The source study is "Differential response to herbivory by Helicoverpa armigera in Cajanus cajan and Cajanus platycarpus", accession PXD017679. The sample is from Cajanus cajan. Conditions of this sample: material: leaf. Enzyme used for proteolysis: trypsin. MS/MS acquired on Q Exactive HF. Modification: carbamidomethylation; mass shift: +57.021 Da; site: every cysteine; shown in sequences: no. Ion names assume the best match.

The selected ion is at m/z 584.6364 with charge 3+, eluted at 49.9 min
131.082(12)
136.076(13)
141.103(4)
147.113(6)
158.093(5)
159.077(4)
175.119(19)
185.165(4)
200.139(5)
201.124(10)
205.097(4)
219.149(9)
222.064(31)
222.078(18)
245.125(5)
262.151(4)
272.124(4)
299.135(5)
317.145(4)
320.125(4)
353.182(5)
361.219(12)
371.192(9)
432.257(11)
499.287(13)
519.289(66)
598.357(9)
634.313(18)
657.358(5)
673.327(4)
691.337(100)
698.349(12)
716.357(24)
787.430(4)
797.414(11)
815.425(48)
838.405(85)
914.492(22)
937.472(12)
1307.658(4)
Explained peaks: y1 175.12 | y2 262.15 | y3 361.22 | y4 432.26 | y5 519.29 | y6 634.31 | y7 691.34 | y8 838.41 | y9 937.47 | y13 1307.66 | y16^2 797.41 | b2 159.08 | b4 317.15 | b8 716.36 | b9 815.43 | b10 914.49 | y1-NH3 158.09 | y2-NH3 245.13 | y7-H2O 673.33 | b4-H2O 299.14 | b8-H2O 698.35 | a2 131.08 | a9 787.43 | int AK 200.14 | int FG 205.10 | int PSS 272.12 | int FGD 320.13 | int PSSV 371.19
What it could be:
- SASAKPSSVVFGDSAVSR: 0.99
Formula: C74H122N22O27; Calculated monoisotopic mass: 1750.8850 Da; Intensity explained: 80%; Bonds covered: 13 of 17; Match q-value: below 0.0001; Protein match: Aspartic proteinase nepenthesin-1 (KK1_011221, A0A151TY02); Protein positions: 139-156; Neutral mass: 1750.887 Da; Stretches of unproven order: S1-A2, S3-A4, P6-S8